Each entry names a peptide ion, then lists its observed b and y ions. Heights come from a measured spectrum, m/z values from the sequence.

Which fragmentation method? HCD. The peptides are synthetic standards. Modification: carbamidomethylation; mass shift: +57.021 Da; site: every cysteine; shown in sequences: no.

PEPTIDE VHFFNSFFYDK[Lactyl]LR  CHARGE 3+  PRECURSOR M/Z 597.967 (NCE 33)
175.119 | 22 [y1]
237.135 | 21 [b2]
288.203 | 7 [y2]
366.677 | 3 [b6^2]
384.203 | 20 [b3]
488.319 | 33 [y3]
531.271 | 7 [b4]
603.346 | 61 [y4]
645.314 | 12 [b5]
732.346 | 27 [b6]
766.409 | 100 [y5]
879.415 | 14 [b7]
913.478 | 73 [y6]
1026.483 | 4 [b8]
1060.546 | 4 [y7]

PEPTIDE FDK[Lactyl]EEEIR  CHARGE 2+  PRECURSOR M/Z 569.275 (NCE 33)
175.119 | 36 [y1]
263.103 | 15 [b2]
288.203 | 41 [y2]
417.246 | 24 [y3]
438.227 | 23 [y6^2]
463.219 | 25 [b3]
495.741 | 5 [y7^2]
546.288 | 59 [y4]
592.261 | 2 [b4]
675.331 | 100 [y5]
721.304 | 2 [b5]
875.447 | 96 [y6]
990.474 | 94 [y7]

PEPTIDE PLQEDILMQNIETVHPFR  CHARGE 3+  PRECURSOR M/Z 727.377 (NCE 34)
175.119 | 63 [y1]
211.144 | 41 [b2]
278.653 | 17 [y4^2]
339.203 | 31 [b3]
419.240 | 100 [y3]
468.245 | 19 [b4]
556.299 | 71 [y4]
583.272 | 48 [b5]
655.367 | 16 [y5]
696.356 | 41 [b6]
756.415 | 56 [y6]
809.440 | 32 [b7]
885.458 | 98 [y7]
940.481 | 9 [b8]
998.542 | 29 [y8]
1068.539 | 9 [b9]
1112.585 | 57 [y9]
1240.643 | 34 [y10]
1371.684 | 21 [y11]
1484.768 | 9 [y12]

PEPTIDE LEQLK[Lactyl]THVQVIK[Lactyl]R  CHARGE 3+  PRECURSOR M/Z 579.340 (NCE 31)
175.119 | 33 [y1]
243.134 | 70 [b2]
375.235 | 5 [y2]
393.224 | 1 [b6^2]
476.290 | 33 [y7^2]
484.277 | 19 [b4]
488.319 | 4 [y3]
526.814 | 13 [y8^2]
575.317 | 2 [b9^2]
587.388 | 14 [y4]
626.872 | 39 [y9^2]
681.393 | 100 [b11^2]
683.414 | 48 [y10^2]
715.446 | 25 [y5]
747.444 | 30 [y11^2]
811.965 | 16 [y12^2]
814.515 | 9 [y6]
951.573 | 4 [y7]
1052.621 | 14 [y8]
1252.737 | 8 [y9]

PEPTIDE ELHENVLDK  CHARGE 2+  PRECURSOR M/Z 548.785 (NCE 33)
147.113 | 100 [y1]
243.134 | 3 [b2]
262.140 | 31 [y2]
375.224 | 7 [y3]
380.193 | 10 [b3]
427.722 | 44 [y7^2]
474.292 | 3 [y4]
475.733 | 5 [b8^2]
484.264 | 7 [y8^2]
509.235 | 5 [b4]
588.335 | 6 [y5]
623.278 | 9 [b5]
717.378 | 18 [y6]
722.347 | 12 [b6]
835.431 | 17 [b7]
854.437 | 12 [y7]
950.458 | 6 [b8]

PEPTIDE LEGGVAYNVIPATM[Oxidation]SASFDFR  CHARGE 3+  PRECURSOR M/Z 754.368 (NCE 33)
175.119 | 100 [y1]
300.155 | 41 [b3]
322.187 | 100 [y2]
456.245 | 36 [b5]
623.282 | 32 [y11^2]
671.315 | 34 [y5]
804.389 | 42 [b8]
829.384 | 52 [y7]
1245.557 | 60 [y11]

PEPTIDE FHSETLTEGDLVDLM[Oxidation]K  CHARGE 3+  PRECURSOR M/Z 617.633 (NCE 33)
147.113 | 44 [y1]
285.135 | 76 [b2]
294.148 | 44 [y2]
301.632 | 2 [b5^2]
311.167 | 3 [y5^2]
358.174 | 2 [b6^2]
367.709 | 3 [y6^2]
372.167 | 16 [b3]
407.232 | 40 [y3]
408.698 | 9 [b7^2]
473.219 | 4 [b8^2]
501.209 | 19 [b4]
522.259 | 99 [y4]
559.243 | 3 [b10^2]
602.257 | 57 [b5]
621.328 | 100 [y5]
715.341 | 63 [b6]
734.412 | 33 [y6]
816.389 | 20 [b7]
849.439 | 22 [y7]
906.460 | 58 [y8]
945.431 | 10 [b8]
1002.453 | 5 [b9]
1035.503 | 18 [y9]
1117.480 | 48 [b10]
1136.550 | 7 [y10]
1230.564 | 9 [b11]

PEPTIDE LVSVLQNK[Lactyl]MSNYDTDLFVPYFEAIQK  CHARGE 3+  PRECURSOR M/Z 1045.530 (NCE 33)
147.113 | 4 [y1]
213.160 | 12 [b2]
275.171 | 8 [y2]
300.192 | 12 [b3]
388.255 | 7 [y3]
399.260 | 8 [b4]
459.293 | 16 [y4]
498.263 | 12 [y8^2]
512.344 | 4 [b5]
588.335 | 9 [y5]
640.403 | 5 [b6]
725.374 | 5 [b12^2]
735.404 | 15 [y6]
754.446 | 4 [b7]
898.467 | 7 [y7]
954.562 | 11 [b8]
995.520 | 100 [y8]
1085.602 | 6 [b9]
1094.588 | 23 [y9]
1172.634 | 2 [b10]
1241.656 | 18 [y10]
1286.677 | 3 [b11]
1354.741 | 1 [y11]
1449.741 | 4 [b12]
1469.767 | 1 [y12]
1564.768 | 2 [b13]
1780.842 | 2 [b15]

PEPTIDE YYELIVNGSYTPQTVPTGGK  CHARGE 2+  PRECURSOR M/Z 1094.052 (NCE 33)
147.113 | 5 [y1]
261.156 | 9 [y3]
327.134 | 23 [b2]
362.203 | 10 [y4]
456.177 | 45 [b3]
459.256 | 100 [y5]
558.325 | 11 [y6]
569.261 | 22 [b4]
659.372 | 5 [y7]
682.345 | 5 [b5]
781.413 | 4 [b6]
884.484 | 37 [y9]
985.531 | 7 [y10]
1292.648 | 9 [y13]
1406.691 | 13 [y14]
1505.759 | 11 [y15]